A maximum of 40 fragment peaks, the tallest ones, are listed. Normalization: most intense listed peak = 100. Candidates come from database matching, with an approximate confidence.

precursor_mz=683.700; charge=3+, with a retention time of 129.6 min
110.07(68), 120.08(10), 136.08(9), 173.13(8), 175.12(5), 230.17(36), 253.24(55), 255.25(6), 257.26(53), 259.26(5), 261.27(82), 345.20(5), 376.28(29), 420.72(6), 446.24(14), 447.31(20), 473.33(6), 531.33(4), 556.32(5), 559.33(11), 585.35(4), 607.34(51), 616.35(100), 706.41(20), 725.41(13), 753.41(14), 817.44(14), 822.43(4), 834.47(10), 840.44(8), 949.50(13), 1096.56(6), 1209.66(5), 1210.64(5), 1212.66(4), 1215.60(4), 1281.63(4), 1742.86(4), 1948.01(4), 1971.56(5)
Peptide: [TMT6plex]-DTLGHSLFDQVC[Carbamidomethyl]AK[TMT6plex] - very high
Modified residues: a TMT 6/10/11-plex tag on the N-terminus, carbamidomethylation on C12 and a TMT 6/10/11-plex tag on K14 | Formula: C84[13C]8H147N21[15N]2O27S | Theoretical neutral mass: 2048.0767 Da | Share of listed intensity explained: 62% | Bonds covered: 13 of 13 | From protein: FERM domain-containing protein (MGAL_10B020586, A0A8B6CA82) | Protein positions: 35-48 | Species: Mytilus galloprovincialis
Peak identities:
b4+	616.35
H immonium	110.07
y3+	607.34
cleaved tag	230.17
y1+	376.28
y2+	447.31
y4+	706.41
b2+	446.24
b5+	753.41
y5-NH3+	817.44
a5+	725.41
y6+	949.50
b3+	559.33
F immonium	120.08
y5+	834.47
b6+	840.44
y7+	1096.56
b6++	420.72
b1+	345.20
a3+	531.33
b6-H2O+	822.43

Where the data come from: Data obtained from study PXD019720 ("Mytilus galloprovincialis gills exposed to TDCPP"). The sample material stems from Mytilus galloprovincialis. Conditions of this sample: run type: fraction series; material: gills; mixed conditions: control, solvent control (acetone) and TDCPP 10 µg/L at 7 and 28 days; extract: high pH reversed-phase peptide fraction; fraction: fraction 5. Peptides were generated by digestion with trypsin. These spectra were measured on LTQ Orbitrap Elite.